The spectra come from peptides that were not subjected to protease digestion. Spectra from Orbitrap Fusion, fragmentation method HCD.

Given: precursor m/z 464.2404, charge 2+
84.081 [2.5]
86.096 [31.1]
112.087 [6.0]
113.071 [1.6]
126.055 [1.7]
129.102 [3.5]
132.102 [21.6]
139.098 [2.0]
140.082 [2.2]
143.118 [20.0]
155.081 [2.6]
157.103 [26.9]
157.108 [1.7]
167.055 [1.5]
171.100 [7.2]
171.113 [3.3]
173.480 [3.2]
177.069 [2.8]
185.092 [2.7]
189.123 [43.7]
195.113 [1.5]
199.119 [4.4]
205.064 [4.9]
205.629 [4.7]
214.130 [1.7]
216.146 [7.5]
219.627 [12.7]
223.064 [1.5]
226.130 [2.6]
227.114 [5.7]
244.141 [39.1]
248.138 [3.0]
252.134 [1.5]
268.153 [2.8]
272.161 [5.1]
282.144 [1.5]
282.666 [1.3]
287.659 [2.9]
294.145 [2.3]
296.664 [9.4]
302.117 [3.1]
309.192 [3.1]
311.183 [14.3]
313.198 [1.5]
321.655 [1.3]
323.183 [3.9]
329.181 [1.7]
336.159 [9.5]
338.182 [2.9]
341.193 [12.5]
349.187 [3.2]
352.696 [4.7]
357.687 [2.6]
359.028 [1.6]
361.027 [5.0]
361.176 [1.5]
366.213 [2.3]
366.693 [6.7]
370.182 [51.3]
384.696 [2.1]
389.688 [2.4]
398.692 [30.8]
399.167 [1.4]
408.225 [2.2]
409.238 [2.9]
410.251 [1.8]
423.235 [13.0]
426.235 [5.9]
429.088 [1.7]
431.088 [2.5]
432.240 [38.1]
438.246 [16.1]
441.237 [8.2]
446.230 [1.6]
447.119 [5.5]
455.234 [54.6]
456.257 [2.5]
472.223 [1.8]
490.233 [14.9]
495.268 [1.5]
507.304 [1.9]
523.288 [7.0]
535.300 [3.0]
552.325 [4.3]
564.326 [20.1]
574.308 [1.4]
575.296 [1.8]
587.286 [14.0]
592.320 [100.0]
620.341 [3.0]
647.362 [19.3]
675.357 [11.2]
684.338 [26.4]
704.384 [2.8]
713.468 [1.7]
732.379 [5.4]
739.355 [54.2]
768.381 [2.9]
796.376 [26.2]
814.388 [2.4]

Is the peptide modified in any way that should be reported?
Yes, namely oxidation on M7.

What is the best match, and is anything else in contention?
RSPPPGM[Oxidation]GL
Confidence: confident

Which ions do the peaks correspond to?
- b6, 592.320
- precursor-H2O²⁺, 455.234
- b7, 739.355
- b7²⁺, 370.182
- y2, 189.123
- b2, 244.141
- precursor-CH4SO²⁺, 432.240
- L/I immonium, 86.096
- b8²⁺, 398.692
- y7, 684.338
- b8, 796.376
- y1, 132.102
- a6, 564.326
- b4, 438.246
- y5, 490.233
- y6, 587.286
- b4²⁺, 219.627
- b3, 341.193
- b7-CH4SO, 675.357
- y3, 336.159
- b6²⁺, 296.664
- a2, 216.146
- y6-CH4SO, 523.288
- R-NH3 immonium, 112.087
- y5-CH4SO, 426.235
- b2-NH3, 227.114
- b8-CH4SO, 732.379
- y3-CH4SO, 272.161
- GM[Oxidation] internal, 205.064
- b3-H2O, 323.183
- y2-H2O, 171.113
- PPPG internal, 349.187
- PGM[Oxidation] internal, 302.117
- y7-CH4SO, 620.341
- b5, 535.300
- a8, 768.381
- b6-H2O²⁺, 287.659
- GM[Oxidation]-CO internal, 177.069
- b5²⁺, 268.153
- SP internal, 185.092
- b2-H2O, 226.130
- PG internal, 155.081
- b8-H2O²⁺, 389.688
- a5, 507.304
- a4, 410.251
- b6-NH3, 575.296
- y4-CH4SO, 329.181
- PP internal, 195.113
- a3, 313.198
- PPG internal, 252.134
- b7-H2O²⁺, 361.176
- SPP internal, 282.144
- b6-H2O, 574.308
- PPGM[Oxidation] internal, 399.167